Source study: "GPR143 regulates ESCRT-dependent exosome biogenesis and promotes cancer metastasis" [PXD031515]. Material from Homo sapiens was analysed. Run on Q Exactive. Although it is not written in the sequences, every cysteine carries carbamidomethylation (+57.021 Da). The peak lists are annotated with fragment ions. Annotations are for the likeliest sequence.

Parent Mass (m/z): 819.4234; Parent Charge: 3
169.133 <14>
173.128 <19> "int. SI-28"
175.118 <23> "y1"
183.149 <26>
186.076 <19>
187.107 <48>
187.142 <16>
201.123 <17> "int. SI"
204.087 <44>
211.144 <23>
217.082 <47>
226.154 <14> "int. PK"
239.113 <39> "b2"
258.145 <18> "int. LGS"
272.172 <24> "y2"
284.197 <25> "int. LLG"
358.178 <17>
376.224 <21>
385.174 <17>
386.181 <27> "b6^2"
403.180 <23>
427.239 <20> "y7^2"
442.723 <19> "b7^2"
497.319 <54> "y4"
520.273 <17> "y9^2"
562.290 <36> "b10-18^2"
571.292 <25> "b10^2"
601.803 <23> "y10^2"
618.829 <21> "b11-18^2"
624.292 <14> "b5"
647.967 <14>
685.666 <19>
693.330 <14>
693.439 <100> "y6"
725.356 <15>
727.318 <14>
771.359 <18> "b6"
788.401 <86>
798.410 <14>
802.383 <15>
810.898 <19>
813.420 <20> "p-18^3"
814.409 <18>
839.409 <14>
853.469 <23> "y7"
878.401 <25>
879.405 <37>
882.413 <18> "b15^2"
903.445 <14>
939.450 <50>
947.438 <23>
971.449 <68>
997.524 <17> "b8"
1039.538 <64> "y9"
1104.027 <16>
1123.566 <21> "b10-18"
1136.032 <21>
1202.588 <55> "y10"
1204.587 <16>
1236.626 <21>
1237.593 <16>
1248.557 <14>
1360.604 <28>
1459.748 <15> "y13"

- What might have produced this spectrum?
  1) THTFHFLLGSIYGECPVPKPR (99%)

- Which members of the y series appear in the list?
  y1, y2, y4, y6, y7, y9, y10 and y13.